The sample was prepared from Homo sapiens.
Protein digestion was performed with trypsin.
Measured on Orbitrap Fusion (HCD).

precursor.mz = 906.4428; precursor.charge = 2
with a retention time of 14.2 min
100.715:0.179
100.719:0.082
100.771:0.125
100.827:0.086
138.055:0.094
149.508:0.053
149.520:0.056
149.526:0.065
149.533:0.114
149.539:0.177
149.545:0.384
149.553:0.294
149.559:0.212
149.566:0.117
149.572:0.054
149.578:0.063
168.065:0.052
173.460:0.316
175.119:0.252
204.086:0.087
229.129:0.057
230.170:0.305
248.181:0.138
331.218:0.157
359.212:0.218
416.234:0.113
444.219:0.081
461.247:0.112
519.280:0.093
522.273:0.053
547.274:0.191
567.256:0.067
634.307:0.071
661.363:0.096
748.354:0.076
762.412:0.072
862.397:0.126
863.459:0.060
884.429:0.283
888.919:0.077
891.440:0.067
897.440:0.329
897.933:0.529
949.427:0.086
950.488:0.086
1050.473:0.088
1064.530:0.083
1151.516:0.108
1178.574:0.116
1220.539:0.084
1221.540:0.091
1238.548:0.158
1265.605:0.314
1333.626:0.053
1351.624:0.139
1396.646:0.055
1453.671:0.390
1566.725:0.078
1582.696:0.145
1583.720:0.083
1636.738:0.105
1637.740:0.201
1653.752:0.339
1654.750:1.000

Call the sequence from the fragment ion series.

Precursor: m/z 906.4428; charge: 2+; neutral mass: 1810.871 Da.

y series, C-terminal end first, starting from the mass of water plus a proton (19.018):
y1 175.119: +156.101 = R
y(n) 461.247: +286.128 = a gap of unknown composition
y(n) 661.363: +200.116 = a gap that could be L/I + S, or T + V
y(n) 762.412: +101.049 = T
y(n) 863.459: +101.047 = T
y(n) 950.488: +87.029 = S
y(n) 1064.530: +114.042 = N
y(n) 1178.574: +114.044 = N
y(n) 1265.605: +87.031 = S
y(n) 1396.646: +131.041 = M
y(n) 1453.671: +57.025 = G
What remains between the final y ion and the whole peptide (MH+)? 358.21 = E with the terminal +229.16

Reading from the N-terminal end, the b series starts at a proton (1.007):
b1 359.212: +358.205 = E with the terminal +229.16
b2 416.234: +57.022 = G
b3 547.274: +131.040 = M
b4 634.307: +87.033 = S
b5 748.354: +114.047 = N
b6 862.397: +114.043 = N
b7 949.427: +87.030 = S
b8 1050.473: +101.046 = T
b9 1151.516: +101.043 = T
b10 1238.548: +87.032 = S
b11 1351.624: +113.076 = L/I
b13 1566.725: +215.101 = a gap that could be N + T, or Q + S
(MH+ - H2O) less the final b ion: 227.14 = a gap that could be A + R, or L/I + N, or Q + V

Joining the ladders at b 1566.725 and y 175.119: 71.04 = A

That gives (+229.16)-EGMSNNSTTSL(215.101 Da)AR; these steps do not settle the rest. Leu and Ile weigh the same, so both are written L.

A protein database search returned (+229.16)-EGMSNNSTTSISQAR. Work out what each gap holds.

215.101 Da is SQ, whose residues add up to 215.091.
Whole peptide: calculated 1810.868 Da, measured 1810.871.

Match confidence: near certain, 99%
Annotation: y1 (175.119), y2-NH3 (229.129), cleaved tag (230.170), a1 (331.218), b1 (359.212), b2 (416.234), y4-NH3 (444.219), y4 (461.247), a3 (519.280), b3 (547.274), b4 (634.307), y6 (661.363), b5 (748.354), y7 (762.412), b6 (862.397), y8 (863.459), parent-H2O++ (897.440), parent-NH3++ (897.933), b7 (949.427), y9 (950.488), b8 (1050.473), y10 (1064.530), b9 (1151.516), y11 (1178.574), b10-H2O (1220.539), b10-H2O iso1 (1221.540), b10 (1238.548), y12 (1265.605), b11-H2O (1333.626), b11 (1351.624), y13 (1396.646), y14 (1453.671), b13 (1566.725)